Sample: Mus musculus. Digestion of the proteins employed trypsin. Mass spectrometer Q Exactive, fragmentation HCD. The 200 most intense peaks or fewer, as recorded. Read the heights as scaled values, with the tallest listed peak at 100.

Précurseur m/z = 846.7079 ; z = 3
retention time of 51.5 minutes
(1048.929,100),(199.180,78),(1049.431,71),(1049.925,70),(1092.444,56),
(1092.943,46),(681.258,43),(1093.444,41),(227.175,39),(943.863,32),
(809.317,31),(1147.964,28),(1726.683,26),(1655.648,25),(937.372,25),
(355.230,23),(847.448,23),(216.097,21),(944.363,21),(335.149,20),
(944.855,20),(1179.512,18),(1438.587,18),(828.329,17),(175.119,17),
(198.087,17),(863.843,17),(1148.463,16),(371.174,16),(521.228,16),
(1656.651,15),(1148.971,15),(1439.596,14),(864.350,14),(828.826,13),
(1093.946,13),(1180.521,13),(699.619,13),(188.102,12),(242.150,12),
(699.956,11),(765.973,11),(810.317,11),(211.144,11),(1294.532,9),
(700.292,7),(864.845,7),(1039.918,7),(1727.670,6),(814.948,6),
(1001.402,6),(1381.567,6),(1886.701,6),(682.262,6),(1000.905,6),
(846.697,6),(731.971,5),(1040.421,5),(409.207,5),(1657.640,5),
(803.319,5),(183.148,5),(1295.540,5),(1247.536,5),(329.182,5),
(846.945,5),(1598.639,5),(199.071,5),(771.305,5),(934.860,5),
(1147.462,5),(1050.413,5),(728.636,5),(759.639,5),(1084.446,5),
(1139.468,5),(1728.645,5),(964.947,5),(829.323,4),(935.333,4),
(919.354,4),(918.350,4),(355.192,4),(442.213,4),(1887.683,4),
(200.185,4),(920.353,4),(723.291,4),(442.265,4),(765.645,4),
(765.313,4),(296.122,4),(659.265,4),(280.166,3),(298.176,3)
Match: LLQSPLC[Carbamidomethyl]AGC[Carbamidomethyl]GSDK[GG]QQC[Carbamidomethyl]WC[Carbamidomethyl]R 99%
PTMs: carbamidomethylation on C7, carbamidomethylation on C10, a diglycine remnant of ubiquitin on K14, carbamidomethylation on C17 and carbamidomethylation on C19
Elemental formula: C102H164N34O34S4
Monoisotopic mass: 2537.1032 Da
Precursor mass error: -0.5 ppm
Intensity explained: 84%
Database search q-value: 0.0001
Protein: Anaphase-promoting complex subunit 2 (Anapc2, Q8BZQ7)
Protein positions: 230-249
Taxon: Mus musculus
Residues the ladder does not order: P5-L6
Matched peaks: y16 2+ at 1048.929, a2 at 199.180, y16 2+ 13C at 1049.431, y16 2+ 13C2 at 1049.925, y17 2+ at 1092.444, y17 2+ 13C at 1092.943, y4 at 681.258, y17 2+ 13C2 at 1093.444, b2 at 227.175, y14 2+ at 943.863, y5 at 809.317, y18-NH3 2+ at 1147.964, y13 at 1726.683, y12 at 1655.648, y6 at 937.372, b3 at 355.230, QS internal at 216.097, y14 2+ 13C at 944.363, y2 at 335.149, y7 at 1179.512, y10 at 1438.587, y12 2+ at 828.329, y1 at 175.119, QS-H2O internal at 198.087, y13 2+ at 863.843, y18-NH3 2+ 13C at 1148.463, PLC[Carbamidomethyl] internal at 371.174, y3 at 521.228, y12 13C at 1656.651, y18-NH3 2+ 13C2 at 1148.971, y10 13C at 1439.596, y13 2+ 13C at 864.350, y12 2+ 13C at 828.826, y17 2+ 13C3 at 1093.946, y7 13C at 1180.521, QS-CO internal at 188.102, LQ internal at 242.150, y5 13C at 810.317, PL internal at 211.144, y8 at 1294.532, y13 2+ 13C2 at 864.845, y16-H2O 2+ at 1039.918, y9 at 1381.567, y14 at 1886.701, y4 13C at 682.262, y16-H2O 2+ 13C at 1040.421, PL-CO internal at 183.148, y8 13C at 1295.540, LQS internal at 329.182, y11 at 1598.639, y14-H2O 2+ at 934.860, y18-H2O 2+ at 1147.462, y17 3+ at 728.636, y12 2+ 13C2 at 829.323, PLC[Carbamidomethyl]A internal at 442.213, a2 13C at 200.185, b4 at 442.265, PLC[Carbamidomethyl]AGC[Carbamidomethyl] internal at 659.265, SPL-H2O internal at 280.166, SPL internal at 298.176